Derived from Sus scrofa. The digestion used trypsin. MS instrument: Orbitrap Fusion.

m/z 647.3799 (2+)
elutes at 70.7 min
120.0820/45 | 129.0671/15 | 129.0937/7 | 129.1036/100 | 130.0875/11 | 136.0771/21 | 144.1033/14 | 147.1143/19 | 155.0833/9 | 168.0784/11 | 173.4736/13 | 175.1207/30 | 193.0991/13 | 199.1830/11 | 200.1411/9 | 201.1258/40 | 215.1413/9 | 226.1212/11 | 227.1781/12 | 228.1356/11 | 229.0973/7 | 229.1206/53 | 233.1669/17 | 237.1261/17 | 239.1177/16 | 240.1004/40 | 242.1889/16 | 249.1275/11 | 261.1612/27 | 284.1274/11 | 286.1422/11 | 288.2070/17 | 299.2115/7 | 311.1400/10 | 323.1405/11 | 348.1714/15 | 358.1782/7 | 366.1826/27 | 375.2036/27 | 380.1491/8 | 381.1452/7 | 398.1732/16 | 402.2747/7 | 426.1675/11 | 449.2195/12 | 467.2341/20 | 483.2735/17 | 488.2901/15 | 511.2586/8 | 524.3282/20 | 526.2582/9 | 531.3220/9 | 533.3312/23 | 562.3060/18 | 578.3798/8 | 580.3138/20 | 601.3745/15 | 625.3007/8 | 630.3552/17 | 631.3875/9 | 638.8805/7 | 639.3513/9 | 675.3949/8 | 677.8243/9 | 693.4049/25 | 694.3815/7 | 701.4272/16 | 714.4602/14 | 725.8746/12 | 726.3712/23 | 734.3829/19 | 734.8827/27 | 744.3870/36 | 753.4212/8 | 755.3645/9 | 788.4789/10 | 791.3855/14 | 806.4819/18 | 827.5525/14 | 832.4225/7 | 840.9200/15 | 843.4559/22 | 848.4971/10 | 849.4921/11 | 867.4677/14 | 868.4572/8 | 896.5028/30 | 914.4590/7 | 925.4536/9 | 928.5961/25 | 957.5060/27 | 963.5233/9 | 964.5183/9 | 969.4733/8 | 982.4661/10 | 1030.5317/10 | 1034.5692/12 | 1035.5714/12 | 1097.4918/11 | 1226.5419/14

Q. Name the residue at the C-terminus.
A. Lysine, symbol K.

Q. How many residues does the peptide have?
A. 11 residues in total.

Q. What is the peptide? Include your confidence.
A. {"N[+0.9840]LHTLILINNK": "99%"}

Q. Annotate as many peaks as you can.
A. 147.1143 is y1+ +K; 261.1612 is y2+ +N; 375.2036 is y3+ +N; 488.2901 is y4+ +I; 601.3745 is y5+ +L; 714.4602 is y6+ +I; 827.5525 is y7+ +L; 928.5961 is y8+ +T; 533.3312 is y9++ +H; 229.1206 is b2+ +N[+0.9840]L; 366.1826 is b3+ +H; 467.2341 is b4+ +T; 580.3138 is b5+ +L; 693.4049 is b6+ +I; 806.4819 is b7+ +L; 129.1036 is y1-H2O+; 130.0875 is y1-NH3+; 358.1782 is y3-NH3+; 524.3282 is y9-H2O++; 348.1714 is b3-H2O+; 449.2195 is b4-H2O+; 562.3060 is b5-H2O+; 675.3949 is b6-H2O+; 788.4789 is b7-H2O+; 201.1258 is a2+; 638.8805 is p-NH3++